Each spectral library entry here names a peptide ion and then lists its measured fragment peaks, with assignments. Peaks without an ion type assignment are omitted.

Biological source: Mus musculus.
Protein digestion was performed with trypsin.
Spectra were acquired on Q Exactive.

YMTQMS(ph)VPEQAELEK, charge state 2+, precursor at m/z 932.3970
129.102 15 y1-H2O
130.086 11 y1-NH3
136.075 24 Imm-Y
147.113 16 y1
197.129 7 internal VP
212.103 11 internal TQ-H2O
215.139 15 internal EL-CO
227.102 7 internal PE
230.113 29 internal TQ
233.095 5 internal MT
243.133 8 internal EL
258.144 10 y2-H2O
267.116 40 a2
276.155 7 y2
295.111 25 b2
308.160 7 internal VPE-H2O
326.171 10 internal VPE
343.144 5 internal MTQ-H2O
355.161 17 internal PEQ
361.155 9 internal MTQ
378.148 9 b3-H2O
389.240 12 y3
396.157 7 b3
426.196 5 internal PEQA
506.210 5 b4-H2O
518.282 10 y4
555.240 17 internal PEQAE
589.319 14 y5
668.323 12 internal PEQAEL
700.351 5 y6-NH3
717.382 7 y6
925.462 5 y8-H2O
943.473 100 y8
1042.544 9 y9
1111.563 14 y10-H3PO4
1209.547 5 y10
1242.603 24 y11-H3PO4
Confidence: 99%

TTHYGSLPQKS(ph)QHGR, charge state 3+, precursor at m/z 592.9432
136.075 8 Imm-Y
175.107 12 a2
175.121 16 y1
198.123 8 internal PQ-CO
203.102 7 b2
226.118 38 internal PQ
232.140 18 y2
239.113 10 internal TH
273.134 24 internal HY-CO
283.643 50 y5-H3PO4++
290.113 9 internal YGS-H2O
301.130 29 internal HY
308.124 18 internal YGS
322.150 22 b3-H2O
340.163 32 b3
347.692 6 y6-H3PO4++
354.213 28 internal PQK
369.201 15 y3
460.246 49 y8-H3PO4++
480.235 8 y4-NH3
497.258 43 y4
503.225 8 b4
509.239 8 y8++
516.789 4 y9-H3PO4++
566.279 100 y5-H3PO4
588.815 29 y11-H3PO4++
629.270 9 b6-H2O
647.279 11 b6
664.253 7 y5
670.345 39 y12-H3PO4++
694.374 35 y6-H3PO4
738.878 10 y13-H3PO4++
742.351 19 b7-H2O
760.367 22 b7
822.440 8 y7-H3PO4
919.489 46 y8-H3PO4
Confidence: 99%